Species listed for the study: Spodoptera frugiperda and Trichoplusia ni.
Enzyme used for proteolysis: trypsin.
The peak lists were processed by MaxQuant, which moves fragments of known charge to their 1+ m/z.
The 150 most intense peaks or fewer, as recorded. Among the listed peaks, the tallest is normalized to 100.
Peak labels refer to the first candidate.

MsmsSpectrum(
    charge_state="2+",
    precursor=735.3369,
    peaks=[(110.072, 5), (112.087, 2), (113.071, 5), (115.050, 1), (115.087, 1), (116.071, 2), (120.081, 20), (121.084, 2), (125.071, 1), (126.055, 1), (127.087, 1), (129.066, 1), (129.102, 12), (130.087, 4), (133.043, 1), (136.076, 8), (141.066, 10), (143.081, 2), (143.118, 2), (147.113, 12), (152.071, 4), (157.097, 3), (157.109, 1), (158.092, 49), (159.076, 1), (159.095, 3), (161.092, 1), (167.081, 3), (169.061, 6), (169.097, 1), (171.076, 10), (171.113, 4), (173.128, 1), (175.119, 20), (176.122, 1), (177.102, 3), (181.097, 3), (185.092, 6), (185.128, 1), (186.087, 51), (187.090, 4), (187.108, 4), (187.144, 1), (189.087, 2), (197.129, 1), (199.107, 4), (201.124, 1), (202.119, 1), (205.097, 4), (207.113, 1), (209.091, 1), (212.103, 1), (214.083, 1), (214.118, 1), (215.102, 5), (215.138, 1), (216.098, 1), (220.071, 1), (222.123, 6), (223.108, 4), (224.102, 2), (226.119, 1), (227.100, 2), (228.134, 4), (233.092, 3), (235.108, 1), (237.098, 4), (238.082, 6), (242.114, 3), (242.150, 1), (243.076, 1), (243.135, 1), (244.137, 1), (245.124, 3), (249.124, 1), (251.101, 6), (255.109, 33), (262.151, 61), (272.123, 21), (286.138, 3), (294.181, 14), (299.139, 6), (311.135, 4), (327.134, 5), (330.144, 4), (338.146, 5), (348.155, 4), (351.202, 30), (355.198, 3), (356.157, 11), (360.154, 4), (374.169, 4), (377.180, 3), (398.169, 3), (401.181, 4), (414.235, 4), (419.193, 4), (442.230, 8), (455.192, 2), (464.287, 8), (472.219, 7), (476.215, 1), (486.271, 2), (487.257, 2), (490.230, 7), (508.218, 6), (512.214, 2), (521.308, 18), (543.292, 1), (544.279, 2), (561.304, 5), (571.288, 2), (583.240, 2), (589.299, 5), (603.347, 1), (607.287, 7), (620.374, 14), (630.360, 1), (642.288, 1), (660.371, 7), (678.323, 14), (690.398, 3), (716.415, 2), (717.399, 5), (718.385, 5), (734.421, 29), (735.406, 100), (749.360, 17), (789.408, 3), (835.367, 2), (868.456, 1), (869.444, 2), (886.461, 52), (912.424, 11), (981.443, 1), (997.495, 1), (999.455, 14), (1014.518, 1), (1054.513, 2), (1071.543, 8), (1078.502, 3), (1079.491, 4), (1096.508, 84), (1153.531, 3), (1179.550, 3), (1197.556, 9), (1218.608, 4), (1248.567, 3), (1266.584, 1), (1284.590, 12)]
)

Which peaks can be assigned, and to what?
112.087 Imm-R-NH3; 115.087 internal-AA-CO; 136.076 Imm-Y; 141.066 internal-AS-H2O; 143.081 internal-AA; 143.118 internal-AV-CO; 157.097 internal-PS-CO; 157.109 y1-H2O; 158.092 a2; 159.076 internal-AS; 159.095 a2 M+1; 161.092 internal-ST-CO; 167.081 internal-PS-H2O; 169.061 b2-NH3; 171.076 internal-ST-H2O; 171.113 internal-AV; 175.119 y1; 176.122 y1 M+1; 181.097 internal-TP-H2O; 185.092 internal-PS; 186.087 b2; 187.090 b2 M+1; 189.087 internal-ST; 199.107 internal-TP; 207.113 internal-YA-CO; 223.108 internal-SY-CO; 233.092 internal-SY-H2O; 235.108 internal-YA; 242.150 internal-AAV; 244.137 y2-H2O; 245.124 a3; 251.101 internal-SY; 255.109 b3-H2O; 262.151 y2; 286.138 internal-STP; 330.144 internal-PSY-H2O; 348.155 internal-PSY; 356.157 b4-H2O; 360.154 y3-NH3; 374.169 b4; 377.180 y3; 419.193 internal-PSYA; 490.230 internal-PSYAA; 508.218 y4; 589.299 internal-PSYAAV; 607.287 y5; 678.323 y6; 749.360 y7; 912.424 y8; 981.443 y9-H2O; 999.455 y9; 1078.502 y10-H2O; 1079.491 y10-NH3; 1096.508 y10; 1179.550 y11-H2O; 1197.556 y11; 1266.584 y12-H2O; 1284.590 y12

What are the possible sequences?
NASTPSYAAVMDSR (99%)

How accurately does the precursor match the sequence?
From the calculated m/z, 735.3381, an error of -1.6 ppm follows.

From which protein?
Uncharacterized protein LOC118262358 (LOC118262358, A0A9R0DUM2, Spodoptera frugiperda), residues 464 to 477 (shared; other genes: 1).

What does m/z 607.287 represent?
The peak at m/z 607.287 comes from y5, that is, the last 5 residues (VMDSR), charge 1+.